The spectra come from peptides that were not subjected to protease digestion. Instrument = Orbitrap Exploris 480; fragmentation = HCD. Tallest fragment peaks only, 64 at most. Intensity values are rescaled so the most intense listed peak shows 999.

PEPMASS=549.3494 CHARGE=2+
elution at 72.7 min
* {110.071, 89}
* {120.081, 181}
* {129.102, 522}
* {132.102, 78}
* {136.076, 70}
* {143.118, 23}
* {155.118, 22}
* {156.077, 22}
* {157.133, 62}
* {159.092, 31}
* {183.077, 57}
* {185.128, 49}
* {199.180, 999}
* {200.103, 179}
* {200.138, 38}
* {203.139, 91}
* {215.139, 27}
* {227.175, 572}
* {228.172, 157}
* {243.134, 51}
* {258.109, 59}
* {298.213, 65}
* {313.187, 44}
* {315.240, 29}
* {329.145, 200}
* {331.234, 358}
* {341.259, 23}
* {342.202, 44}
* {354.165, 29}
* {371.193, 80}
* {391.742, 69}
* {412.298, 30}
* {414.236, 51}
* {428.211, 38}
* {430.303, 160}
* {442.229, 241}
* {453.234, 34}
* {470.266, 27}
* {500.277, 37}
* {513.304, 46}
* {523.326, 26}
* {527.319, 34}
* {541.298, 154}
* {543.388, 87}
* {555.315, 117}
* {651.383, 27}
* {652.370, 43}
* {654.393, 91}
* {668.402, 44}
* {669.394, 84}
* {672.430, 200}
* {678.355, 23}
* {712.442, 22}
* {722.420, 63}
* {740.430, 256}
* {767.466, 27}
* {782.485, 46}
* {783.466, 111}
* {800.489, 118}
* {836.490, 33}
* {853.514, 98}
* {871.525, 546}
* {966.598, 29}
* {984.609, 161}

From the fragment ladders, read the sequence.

The precursor m/z of 549.3494 at charge 2+ translates to a neutral mass of 1096.684 Da.

y series, C-terminal end first, starting from the mass of water plus a proton (19.018):
y1 132.102: +113.084 = L/I
y2 203.139: +71.037 = A
y3 331.234: +128.095 = K
y4 430.303: +99.069 = V
y5 543.388: +113.085 = L/I
y6 672.430: +129.042 = E
y7 800.489: +128.059 = Q
y8 871.525: +71.036 = A
y9 984.609: +113.084 = L/I
MH+ minus the last y ion: 113.08 = L/I

b series from the N-terminal end, starting value H+ (1.007):
b2 227.175: +226.168 = a gap consistent with L/I + L/I
b3 298.213: +71.038 = A
b5 555.315: +257.102 = perhaps A + W, or E + Q (order unknown)
b6 668.402: +113.087 = L/I
b7 767.466: +99.064 = V
b9 966.598: +199.132 = perhaps A + K (order unknown)
Last b -> MH+ - H2O (whole peptide): 113.08 = L/I

With a calculated mass of 1096.686 Da, ILAQEIVKAL is the matched peptide. Telling L from I takes more than these masses.

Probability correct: 99%
Marked peaks:
- 132.102: y1
- 185.128: y2-18
- 199.180: a2
- 200.103: AQ internal
- 200.138: KA internal
- 203.139: y2
- 215.139: EI-28 internal
- 227.175: b2
- 228.172: VK internal
- 243.134: EI internal
- 258.109: QE internal
- 298.213: b3
- 313.187: LAQ internal
- 329.145: AQE internal
- 331.234: y3
- 342.202: EIV internal
- 371.193: QEI internal
- 391.742: y7-18^2
- 430.303: y4
- 442.229: LAQE internal
- 527.319: a5
- 543.388: y5
- 555.315: b5
- 668.402: b6
- 672.430: y6
- 767.466: b7
- 782.485: y7-18
- 783.466: y7-17
- 800.489: y7
- 853.514: y8-18
- 871.525: y8
- 966.598: b9
- 984.609: y9